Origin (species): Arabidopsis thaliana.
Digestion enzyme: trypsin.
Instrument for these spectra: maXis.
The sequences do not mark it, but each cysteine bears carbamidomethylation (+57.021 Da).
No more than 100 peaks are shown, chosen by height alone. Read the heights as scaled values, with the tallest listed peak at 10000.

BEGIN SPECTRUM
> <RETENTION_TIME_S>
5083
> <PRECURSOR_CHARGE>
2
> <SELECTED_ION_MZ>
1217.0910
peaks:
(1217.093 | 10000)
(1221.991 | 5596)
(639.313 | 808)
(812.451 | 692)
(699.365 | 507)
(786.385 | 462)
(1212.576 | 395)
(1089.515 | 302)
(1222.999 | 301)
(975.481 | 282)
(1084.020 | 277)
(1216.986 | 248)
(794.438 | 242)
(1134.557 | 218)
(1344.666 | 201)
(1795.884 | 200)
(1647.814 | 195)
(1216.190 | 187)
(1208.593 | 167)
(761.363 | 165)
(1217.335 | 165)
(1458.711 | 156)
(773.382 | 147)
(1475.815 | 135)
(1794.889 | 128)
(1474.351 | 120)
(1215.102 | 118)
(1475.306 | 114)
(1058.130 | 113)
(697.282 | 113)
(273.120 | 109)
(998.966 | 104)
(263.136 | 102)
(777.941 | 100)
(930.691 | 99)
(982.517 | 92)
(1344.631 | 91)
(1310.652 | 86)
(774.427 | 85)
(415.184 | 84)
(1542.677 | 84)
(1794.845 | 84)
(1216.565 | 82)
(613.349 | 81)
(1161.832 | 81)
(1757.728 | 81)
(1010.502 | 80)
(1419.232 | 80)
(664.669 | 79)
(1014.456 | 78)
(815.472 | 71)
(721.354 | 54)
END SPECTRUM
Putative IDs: {"KDDPASFTLNPNFSLFPQFTF": "90%"}
Modifications: none
Elemental formula: C116H161N25O33
Explained intensity: 55%
Bond coverage: 8 of 20
Stretches of unproven order: K1-F7, T8-L9, P11-L15, P17-Q18
Marked peaks:
- y5, 639.313
- b7, 761.363
- y6, 786.385
- b9, 975.481
- b18^2, 1010.502
- b19^2, 1084.020
- b10, 1089.515
- b20^2, 1134.557
- prec-NH3^2, 1208.593
- prec^2, 1217.093
- y11, 1344.666
- y12, 1458.711
- b15, 1647.814
- b16, 1794.889
- b16+i, 1795.884